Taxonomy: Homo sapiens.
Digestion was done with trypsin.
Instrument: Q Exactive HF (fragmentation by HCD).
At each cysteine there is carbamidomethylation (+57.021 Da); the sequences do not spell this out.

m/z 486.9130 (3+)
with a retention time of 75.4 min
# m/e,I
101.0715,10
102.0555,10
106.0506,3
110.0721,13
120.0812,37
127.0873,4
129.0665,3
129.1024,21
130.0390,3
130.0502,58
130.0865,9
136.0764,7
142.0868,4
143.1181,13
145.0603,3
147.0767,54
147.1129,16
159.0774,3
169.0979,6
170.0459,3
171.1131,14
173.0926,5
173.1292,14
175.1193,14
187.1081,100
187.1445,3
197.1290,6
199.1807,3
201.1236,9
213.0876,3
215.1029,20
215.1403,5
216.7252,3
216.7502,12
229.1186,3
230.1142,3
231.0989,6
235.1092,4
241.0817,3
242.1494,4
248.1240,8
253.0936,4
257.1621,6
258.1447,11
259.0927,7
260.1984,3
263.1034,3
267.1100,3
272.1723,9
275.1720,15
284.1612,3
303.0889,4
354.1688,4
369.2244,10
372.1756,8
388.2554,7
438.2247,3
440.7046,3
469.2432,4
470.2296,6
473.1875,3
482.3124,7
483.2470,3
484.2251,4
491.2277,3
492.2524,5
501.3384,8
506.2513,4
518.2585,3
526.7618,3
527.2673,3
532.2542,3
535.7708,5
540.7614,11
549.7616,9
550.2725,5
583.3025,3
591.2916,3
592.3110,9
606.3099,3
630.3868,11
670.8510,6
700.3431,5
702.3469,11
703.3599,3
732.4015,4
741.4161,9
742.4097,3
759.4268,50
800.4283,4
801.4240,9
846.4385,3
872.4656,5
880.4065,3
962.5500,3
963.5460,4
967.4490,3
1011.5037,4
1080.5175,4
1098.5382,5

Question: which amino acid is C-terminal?
Glutamine, written Q.

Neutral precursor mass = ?
(m/z − 1.00728) × 3 = 1457.717 Da.

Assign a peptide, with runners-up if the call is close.
FDDHKGPTISLTQ
Reliability: 98%

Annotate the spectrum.
101.0715 is Q immonium, 110.0721 is H immonium, 120.0812 is F immonium, 129.0665 is y1-18, 130.0502 is y1-17, 147.0767 is y1, 230.1142 is y2-18, 231.0989 is y2-17, 235.1092 is a2, 248.1240 is y2, 263.1034 is b2, 440.7046 is b8-18^2, 506.2513 is b9^2, 540.7614 is b10-18^2, 549.7616 is b10^2, 606.3099 is b11^2, 741.4161 is y7-18, 742.4097 is y7-17, 759.4268 is y7, 880.4065 is b8-18, 1011.5037 is b9, 1080.5175 is b10-18, 1098.5382 is b10

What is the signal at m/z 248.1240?
mz=248.1240; ion=y2; description=the last 2 residues (TQ), charge 1+

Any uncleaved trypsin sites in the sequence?
Missed sites: 1, after K5.